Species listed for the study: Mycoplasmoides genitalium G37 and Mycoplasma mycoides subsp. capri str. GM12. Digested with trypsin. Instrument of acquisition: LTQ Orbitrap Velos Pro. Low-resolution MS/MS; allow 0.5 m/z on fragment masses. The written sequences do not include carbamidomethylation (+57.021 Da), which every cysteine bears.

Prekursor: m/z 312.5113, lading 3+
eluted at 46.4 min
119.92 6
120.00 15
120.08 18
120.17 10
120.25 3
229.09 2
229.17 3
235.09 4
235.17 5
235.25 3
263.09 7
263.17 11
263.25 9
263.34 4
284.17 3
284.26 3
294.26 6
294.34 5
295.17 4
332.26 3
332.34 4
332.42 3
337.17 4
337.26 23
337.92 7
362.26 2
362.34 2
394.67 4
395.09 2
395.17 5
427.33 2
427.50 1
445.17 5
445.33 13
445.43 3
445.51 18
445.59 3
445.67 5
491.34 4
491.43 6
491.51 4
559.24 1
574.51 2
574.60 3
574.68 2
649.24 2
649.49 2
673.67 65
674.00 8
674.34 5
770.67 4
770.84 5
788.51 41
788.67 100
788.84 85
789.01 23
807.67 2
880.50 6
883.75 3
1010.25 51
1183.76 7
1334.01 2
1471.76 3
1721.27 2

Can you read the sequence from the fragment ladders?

The precursor ion (m/z 312.5113, charge 3+) has a neutral mass of 934.512 Da.

With water plus a proton (19.018) as the starting point, the y ladder from the C-terminus reads:
y? 332.34: +313.32 = an unread stretch
y? 445.51: +113.17 = L/I
y? 574.60: +129.09 = E
y? 673.67: +99.07 = V
y? 788.67: +115.00 = D
Interval from the last y ion to the full peptide (MH+): 146.85 = F

b ions: N-terminus first, starting mass one proton (1.007):
b2 263.17: +262.16 = a gap consistent with D + F, or D + M(+15.99), or M + M, or V + Y
b3 362.34: +99.17 = V
b4 491.43: +129.09 = E

Putting the steps together: FDVEL[gap 313.32]. This is not a full sequence. Leu and Ile weigh the same, so both are written L.

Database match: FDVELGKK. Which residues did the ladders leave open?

The gap of 313.32 is GKK, calculated 313.211.
Peptide mass: 934.512 Da (calculated).

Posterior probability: 99%
Explained peaks: 120.08 (imm F); 235.17 (a2); 263.17 (b2); 332.34 (y3); 337.26 (y6(2+)); 362.34 (b3); 445.51 (y4); 491.43 (b4); 574.60 (y5); 673.67 (y6); 788.67 (y7)